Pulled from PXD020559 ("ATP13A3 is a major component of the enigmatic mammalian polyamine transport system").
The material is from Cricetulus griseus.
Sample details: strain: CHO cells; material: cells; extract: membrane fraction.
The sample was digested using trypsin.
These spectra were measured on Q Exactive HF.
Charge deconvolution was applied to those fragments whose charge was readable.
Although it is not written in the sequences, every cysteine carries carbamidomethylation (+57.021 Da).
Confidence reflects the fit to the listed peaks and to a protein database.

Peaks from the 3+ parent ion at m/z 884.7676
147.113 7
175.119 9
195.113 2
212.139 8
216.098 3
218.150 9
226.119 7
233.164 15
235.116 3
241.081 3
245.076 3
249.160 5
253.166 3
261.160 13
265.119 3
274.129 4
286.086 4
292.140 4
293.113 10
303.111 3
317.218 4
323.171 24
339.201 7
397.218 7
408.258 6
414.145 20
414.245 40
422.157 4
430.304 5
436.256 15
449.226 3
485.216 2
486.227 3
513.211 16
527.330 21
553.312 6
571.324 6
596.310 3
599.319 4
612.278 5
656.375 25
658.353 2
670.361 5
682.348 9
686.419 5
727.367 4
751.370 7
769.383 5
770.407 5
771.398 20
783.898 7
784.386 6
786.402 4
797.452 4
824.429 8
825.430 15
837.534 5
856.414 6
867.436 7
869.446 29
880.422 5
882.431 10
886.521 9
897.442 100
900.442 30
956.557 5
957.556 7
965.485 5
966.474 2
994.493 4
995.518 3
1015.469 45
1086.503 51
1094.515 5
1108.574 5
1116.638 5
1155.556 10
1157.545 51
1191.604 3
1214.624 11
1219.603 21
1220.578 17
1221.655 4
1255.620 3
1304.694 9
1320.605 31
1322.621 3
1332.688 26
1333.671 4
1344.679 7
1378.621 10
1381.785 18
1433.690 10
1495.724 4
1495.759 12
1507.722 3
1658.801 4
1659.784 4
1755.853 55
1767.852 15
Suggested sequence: IRGPEESQPPQLYAADEDELPAAR, probability 99%
Modified residues: none | Molecular formula: C114H178N32O41 | Matched intensity: 64% | Cleavages seen: 16 of 23 | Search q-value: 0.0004 | Organism: Cricetulus griseus | Neutral mass: 2651.281 Da | Residues the ladder does not order: I1-E5, P10-Q11, P21-A23
Ion assignments:
175.12,y1
414.25,y4
527.33,y5
656.38,y6
771.40,y7
900.44,y8
1015.47,y9
1086.50,y10
1157.55,y11
1320.61,y12
1433.69,y13
1658.80,y15
1755.85,y16
553.31,b5
682.35,b6
769.38,b7
897.44,b8
449.23,b8 2+
994.49,b9
1219.60,b11
1332.69,b12
1495.76,b13
783.90,b14 2+
397.22,y4-NH3
882.43,y8-H2O
253.17,b2-NH3
751.37,b7-H2O
880.42,b8-NH3
869.45,a8
1191.60,a11
1304.69,a12
195.11,internal PP
216.10,internal SQ
226.12,internal QP
245.08,internal DE
323.17,internal QPP
339.20,internal PQL
436.26,internal PPQL
599.32,internal PPQLY